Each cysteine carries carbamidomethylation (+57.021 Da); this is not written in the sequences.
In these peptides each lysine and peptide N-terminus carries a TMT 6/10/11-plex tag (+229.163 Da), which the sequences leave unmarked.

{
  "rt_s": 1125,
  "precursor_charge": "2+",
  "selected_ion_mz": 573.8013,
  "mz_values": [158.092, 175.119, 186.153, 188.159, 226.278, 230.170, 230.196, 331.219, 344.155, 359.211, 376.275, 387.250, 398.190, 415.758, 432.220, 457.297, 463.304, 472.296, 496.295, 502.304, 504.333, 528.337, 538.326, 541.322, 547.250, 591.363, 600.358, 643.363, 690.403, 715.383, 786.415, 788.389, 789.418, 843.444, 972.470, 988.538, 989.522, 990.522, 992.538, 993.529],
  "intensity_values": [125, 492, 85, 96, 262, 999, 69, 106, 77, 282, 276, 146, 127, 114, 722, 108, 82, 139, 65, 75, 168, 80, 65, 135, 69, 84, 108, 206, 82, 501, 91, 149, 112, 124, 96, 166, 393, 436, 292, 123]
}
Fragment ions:
y1 +R 175.119
y4 +AGE 432.220
y5 +D 547.250
y7 +LQ 788.389
b1 +E 359.211
b2 +L 472.296
b3 +Q 600.358
b4 +D 715.383
b5 +A 786.415
b6 +G 843.444
b7 +E 972.470
y1-NH3 158.092
y3-NH3 344.155
a1 331.219
cleaved tag 230.170
Best hit: ELQDAGER, probability 99%
Theoretical neutral mass: 1145.5880 Da
Error: +0.1 ppm
Explained intensity: 51%
From protein: Kinesin-like protein KIF7 (KIF7, Q2M1P5)
Species: Homo sapiens
Neutral mass: 1145.588 Da
Order not fixed by the main ion series: none

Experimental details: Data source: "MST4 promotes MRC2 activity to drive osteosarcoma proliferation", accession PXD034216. Species: Homo sapiens. Experimental condition: strain: SaOS-2; material: osteosarcoma cells; tmt mix: MST4 overexpression and empty vector control, three replicates each. The enzyme used for digestion was trypsin. Mass spectrometer Orbitrap Fusion, fragmentation HCD.